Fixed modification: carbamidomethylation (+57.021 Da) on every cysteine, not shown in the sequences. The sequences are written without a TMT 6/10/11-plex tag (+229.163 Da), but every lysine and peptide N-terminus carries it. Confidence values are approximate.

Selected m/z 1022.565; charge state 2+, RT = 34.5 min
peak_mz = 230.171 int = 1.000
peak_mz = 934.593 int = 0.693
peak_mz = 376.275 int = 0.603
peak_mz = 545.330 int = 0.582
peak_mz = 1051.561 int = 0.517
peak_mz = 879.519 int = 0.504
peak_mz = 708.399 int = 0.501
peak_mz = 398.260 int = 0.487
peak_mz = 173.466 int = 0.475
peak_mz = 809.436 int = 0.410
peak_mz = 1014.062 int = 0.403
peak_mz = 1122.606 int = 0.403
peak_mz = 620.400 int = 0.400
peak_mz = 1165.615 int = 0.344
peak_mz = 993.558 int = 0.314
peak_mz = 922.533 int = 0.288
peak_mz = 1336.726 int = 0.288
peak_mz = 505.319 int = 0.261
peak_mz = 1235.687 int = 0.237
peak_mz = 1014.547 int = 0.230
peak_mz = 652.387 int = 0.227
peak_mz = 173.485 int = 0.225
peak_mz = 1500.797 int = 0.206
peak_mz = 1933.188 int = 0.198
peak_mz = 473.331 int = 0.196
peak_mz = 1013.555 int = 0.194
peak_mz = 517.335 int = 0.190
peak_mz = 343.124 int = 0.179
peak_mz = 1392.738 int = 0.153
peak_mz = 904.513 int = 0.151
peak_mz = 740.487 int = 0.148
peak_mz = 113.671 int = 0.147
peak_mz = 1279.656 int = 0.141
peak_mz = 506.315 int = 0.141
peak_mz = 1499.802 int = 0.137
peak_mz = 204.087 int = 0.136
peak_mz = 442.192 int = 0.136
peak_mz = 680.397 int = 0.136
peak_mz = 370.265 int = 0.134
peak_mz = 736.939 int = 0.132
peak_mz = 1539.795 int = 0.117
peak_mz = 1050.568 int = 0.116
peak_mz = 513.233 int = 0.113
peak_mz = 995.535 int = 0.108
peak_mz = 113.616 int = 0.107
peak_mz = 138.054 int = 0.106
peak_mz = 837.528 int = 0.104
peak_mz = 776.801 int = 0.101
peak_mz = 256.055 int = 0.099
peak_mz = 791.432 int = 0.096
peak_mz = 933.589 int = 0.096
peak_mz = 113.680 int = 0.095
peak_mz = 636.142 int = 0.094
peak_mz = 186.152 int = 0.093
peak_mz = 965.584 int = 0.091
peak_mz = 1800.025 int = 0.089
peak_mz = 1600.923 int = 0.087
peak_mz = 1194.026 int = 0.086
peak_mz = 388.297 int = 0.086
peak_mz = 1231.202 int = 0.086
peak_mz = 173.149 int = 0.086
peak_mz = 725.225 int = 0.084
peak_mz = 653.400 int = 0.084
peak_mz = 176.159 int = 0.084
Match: PAFYTLAGDNLFEK
Probability: 0.99
Matched intensity: 63%
Bonds covered: 12 of 13
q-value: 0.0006
Source protein: Dynamin-related GTPase (CHLRE_05g245950v5, A0A2K3DS62)
Position in protein: 514-527
Order taken from the database: P1-A2
Peak labels: 376.28 -> y1, 505.32 -> y2, 652.39 -> y3, 879.52 -> y5, 1051.56 -> y7, 1122.61 -> y8, 1235.69 -> y9, 1336.73 -> y10, 1499.80 -> y11, 398.26 -> b2, 545.33 -> b3, 708.40 -> b4, 809.44 -> b5, 922.53 -> b6, 993.56 -> b7, 1050.57 -> b8, 1165.62 -> b9, 1279.66 -> b10, 1392.74 -> b11, 1539.80 -> b12, 791.43 -> b5-H2O, 904.51 -> b6-H2O, 370.27 -> a2, 517.34 -> a3, 680.40 -> a4, 1013.56 -> parent-H2O++, 1014.06 -> parent-NH3++, 230.17 -> cleaved tag, 1500.80 -> y11 M+1

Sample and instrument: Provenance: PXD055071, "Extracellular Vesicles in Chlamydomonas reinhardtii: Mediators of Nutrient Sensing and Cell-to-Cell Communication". organism=Chlamydomonas reinhardtii. Sample details: material: extracellular vesicles from culture medium. Peptides were produced with trypsin as the protease. These are HCD spectra acquired on Orbitrap Fusion.